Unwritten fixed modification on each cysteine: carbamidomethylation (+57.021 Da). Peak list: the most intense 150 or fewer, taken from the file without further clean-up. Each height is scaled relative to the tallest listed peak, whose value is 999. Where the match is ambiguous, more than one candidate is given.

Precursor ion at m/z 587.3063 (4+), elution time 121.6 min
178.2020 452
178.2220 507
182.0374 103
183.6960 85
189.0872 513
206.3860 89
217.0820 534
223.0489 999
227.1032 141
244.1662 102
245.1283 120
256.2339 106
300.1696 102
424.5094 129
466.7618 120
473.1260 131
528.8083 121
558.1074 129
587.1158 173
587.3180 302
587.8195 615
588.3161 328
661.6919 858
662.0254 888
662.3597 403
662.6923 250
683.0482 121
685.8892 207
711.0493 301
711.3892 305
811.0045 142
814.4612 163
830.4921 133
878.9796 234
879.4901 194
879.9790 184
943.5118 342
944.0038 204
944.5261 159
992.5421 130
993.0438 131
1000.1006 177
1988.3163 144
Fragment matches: 244.1662 y(2)+ +PK; 814.4612 y(7)+; 943.5118 y(8)+ +E; 685.8892 y(11)++ +WKI; 878.9796 y(14)++ +SWL; 661.6919 y(16)+++ +PE; 217.0820 b(2)+ +SE; 189.0872 a(2)+; 227.1032 internal-PE; 245.1283 internal-FP; 300.1696 internal-WL; 662.0254 y(16)+++ iso1; 662.3597 y(16)+++ iso2; 662.6923 y(16)+++ iso3
Leading candidate: SEFPESWLWKIEELKEAPK
Certainty: 0.90
Could also be: none
PTMs: none; Chemical formula: C111H164N24O32; Calculated monoisotopic mass: 2345.1943 Da; Explained intensity: 42%; Backbone bonds with an ion: 7 of 18; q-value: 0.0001; Measured neutral mass: 2345.196 Da; Residues the ladder does not order: S1-E2, P4-E5, S6-L8, W9-I11, E13-A17, P18-K19

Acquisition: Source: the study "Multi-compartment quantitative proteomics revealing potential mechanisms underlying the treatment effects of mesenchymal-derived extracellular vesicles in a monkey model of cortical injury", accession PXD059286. The specimen is from Macaca mulatta. Sample details: material: depleted plasma; health: cortical injury of primary motor cortex; time: 14 days after injury (before second infusion). Digested with trypsin. MS2 spectra: HCD, acquired on Orbitrap Fusion Lumos.